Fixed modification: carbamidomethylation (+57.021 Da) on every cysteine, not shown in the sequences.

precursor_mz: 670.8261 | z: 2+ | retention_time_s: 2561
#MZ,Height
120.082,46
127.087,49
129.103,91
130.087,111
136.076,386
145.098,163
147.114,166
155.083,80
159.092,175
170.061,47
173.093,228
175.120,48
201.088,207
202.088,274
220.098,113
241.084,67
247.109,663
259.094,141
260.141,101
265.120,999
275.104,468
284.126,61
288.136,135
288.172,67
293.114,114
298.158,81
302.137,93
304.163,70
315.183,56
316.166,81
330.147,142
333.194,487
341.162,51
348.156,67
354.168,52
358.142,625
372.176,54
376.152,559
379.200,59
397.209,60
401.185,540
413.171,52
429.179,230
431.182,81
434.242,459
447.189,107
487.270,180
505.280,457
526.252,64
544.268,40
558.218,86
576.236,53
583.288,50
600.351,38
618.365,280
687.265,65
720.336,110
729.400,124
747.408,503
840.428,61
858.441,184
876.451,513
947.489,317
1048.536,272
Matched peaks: 147.114 = y1; 333.194 = y2; 434.242 = y3; 505.280 = y4; 618.365 = y5; 747.408 = y6; 876.451 = y7; 947.489 = y8; 1048.536 = y9; 293.114 = b2; 129.103 = y1-H2O; 130.087 = y1-NH3; 315.183 = y2-H2O; 316.166 = y2-NH3; 487.270 = y4-H2O; 600.351 = y5-H2O; 729.400 = y6-H2O; 858.441 = y7-H2O; 275.104 = b2-H2O; 376.152 = b3-H2O; 447.189 = b4-H2O; 576.236 = b5-H2O; 265.120 = a2; 145.098 = int TA-CO; 155.083 = int TA-H2O; 173.093 = int TA; 201.088 = int AE; 241.084 = int EE-H2O; 259.094 = int EE; 260.141 = int TW-CO; 284.126 = int TAE-H2O; 288.136 = int TW; 302.137 = int TAE; 354.168 = int EEI-H2O; 372.176 = int EEI; 431.182 = int TAEE; 136.076 = Y immonium; 159.092 = W immonium
Best match: EYTAEEIATWK - 99%
Elemental formula: C61H89N13O21
Calculated monoisotopic mass: 1339.6296 Da
Precursor error: +6.0 ppm
Share of listed intensity explained: 70%
Bonds covered: 9 of 10
Protein's organism: Homo sapiens

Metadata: organism=Homo sapiens. MS/MS fragmentation: HCD.